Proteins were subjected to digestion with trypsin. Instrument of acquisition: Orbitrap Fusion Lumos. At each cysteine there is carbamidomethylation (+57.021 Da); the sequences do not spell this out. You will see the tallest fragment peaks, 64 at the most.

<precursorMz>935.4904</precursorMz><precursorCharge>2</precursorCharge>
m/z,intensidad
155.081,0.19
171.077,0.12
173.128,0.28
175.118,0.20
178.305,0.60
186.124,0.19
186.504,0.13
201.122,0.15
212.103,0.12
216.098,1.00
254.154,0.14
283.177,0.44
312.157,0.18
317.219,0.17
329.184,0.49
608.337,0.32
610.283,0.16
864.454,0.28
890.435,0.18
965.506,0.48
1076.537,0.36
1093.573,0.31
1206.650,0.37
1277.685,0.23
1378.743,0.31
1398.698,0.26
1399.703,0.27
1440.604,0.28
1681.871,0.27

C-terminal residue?
K, lysine.

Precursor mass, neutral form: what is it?
The calculation (m/z − 1.00728) × 2 returns 1868.966 Da.

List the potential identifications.
1. TNLYTAIQTNAAYQGLK, 99%

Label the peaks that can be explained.
- b2, 216.10
- b3, 329.18
- y9, 965.51
- y11, 1206.65
- y10-NH3, 1076.54
- y5, 608.34
- y10, 1093.57
- y13, 1378.74
- y8, 864.45
- y12, 1277.69
- b3-NH3, 312.16
- y3, 317.22

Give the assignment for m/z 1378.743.
The identity of the m/z 1378.743 peak is y13: the last 13 residues (TAIQTNAAYQGLK), charge 1+.